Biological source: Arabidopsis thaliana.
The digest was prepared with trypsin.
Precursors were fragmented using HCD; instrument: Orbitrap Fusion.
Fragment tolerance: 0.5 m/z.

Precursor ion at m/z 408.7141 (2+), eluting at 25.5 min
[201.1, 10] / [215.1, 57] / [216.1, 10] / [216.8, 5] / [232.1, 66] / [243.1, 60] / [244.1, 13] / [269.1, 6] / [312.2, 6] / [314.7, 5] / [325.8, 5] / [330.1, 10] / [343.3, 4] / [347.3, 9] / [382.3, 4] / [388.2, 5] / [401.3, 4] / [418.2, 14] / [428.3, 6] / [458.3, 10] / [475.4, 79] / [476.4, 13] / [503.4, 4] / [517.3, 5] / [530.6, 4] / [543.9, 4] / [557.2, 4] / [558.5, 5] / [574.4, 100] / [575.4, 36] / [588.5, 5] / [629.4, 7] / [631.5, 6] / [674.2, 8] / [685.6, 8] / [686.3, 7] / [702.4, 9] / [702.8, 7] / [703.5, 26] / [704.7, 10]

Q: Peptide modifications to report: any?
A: No modifications to list.

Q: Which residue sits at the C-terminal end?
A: Arginine (R)

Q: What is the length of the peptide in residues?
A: A total of 8 residues.

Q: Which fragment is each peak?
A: 215.1 [a(2)], 232.1 [y(2)], 243.1 [b(2)], 347.3 [y(3)], 401.3 [y(4)-NH3], 418.2 [y(4)], 458.3 [y(5)-NH3], 475.4 [y(5)], 476.4 [y(5) 13C], 574.4 [y(6)], 575.4 [y(6) 13C], 703.5 [y(7)], 704.7 [y(7) 13C]

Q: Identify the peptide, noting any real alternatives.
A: LEVGADGR 99%

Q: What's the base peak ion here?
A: The signal at m/z 574.4 is annotated y(6): the last 6 residues (VGADGR), charge 1+.